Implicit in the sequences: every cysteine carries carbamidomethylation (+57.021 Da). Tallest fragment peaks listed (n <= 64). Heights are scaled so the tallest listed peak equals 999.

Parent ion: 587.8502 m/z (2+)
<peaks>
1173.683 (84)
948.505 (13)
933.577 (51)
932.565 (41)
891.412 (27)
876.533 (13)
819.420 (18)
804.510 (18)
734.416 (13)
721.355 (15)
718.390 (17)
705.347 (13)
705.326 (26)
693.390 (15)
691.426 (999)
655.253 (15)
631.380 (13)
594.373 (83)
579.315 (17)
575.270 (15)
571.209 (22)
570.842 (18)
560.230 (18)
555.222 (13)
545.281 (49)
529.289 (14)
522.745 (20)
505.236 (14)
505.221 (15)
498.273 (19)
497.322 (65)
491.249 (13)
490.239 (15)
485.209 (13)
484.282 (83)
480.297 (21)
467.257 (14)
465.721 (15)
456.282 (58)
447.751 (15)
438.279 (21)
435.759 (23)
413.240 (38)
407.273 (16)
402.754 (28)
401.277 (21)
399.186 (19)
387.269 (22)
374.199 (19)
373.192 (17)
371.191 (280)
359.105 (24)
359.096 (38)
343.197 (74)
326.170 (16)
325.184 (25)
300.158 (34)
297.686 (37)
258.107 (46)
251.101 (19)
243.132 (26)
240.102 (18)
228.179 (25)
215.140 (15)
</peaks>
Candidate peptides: {"IEGAIPPPPKR": "very strong"}
Modifications: none
Molecular formula: C54H91N15O14
Mass error: -1.0 ppm
Explained intensity: 66%
Bond coverage: 6 of 10
Protein: Phosphonates transport system permease protein phnE (CCNA_00368, A0A0H3C553)
Species: Caulobacter vibrioides
Order not shown by the fragments: I1-E2, P8-R11
Fragment annotation:
215.140 a2
243.132 b2
258.107 EGA internal
297.686 y5²⁺
300.158 b3
343.197 a4
371.191 b4
402.754 y7²⁺
438.279 y8²⁺
456.282 a5
480.297 y4-NH3
484.282 b5
497.322 y4
594.373 y5
691.426 y6
804.510 y7
932.565 y9

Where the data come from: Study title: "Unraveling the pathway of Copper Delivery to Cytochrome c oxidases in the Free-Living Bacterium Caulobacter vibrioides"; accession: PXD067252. The biological material was derived from Caulobacter vibrioides NA1000. The sample: strain: NA1000; material: whole cells. Digested with trypsin. Instrument = timsTOF Pro.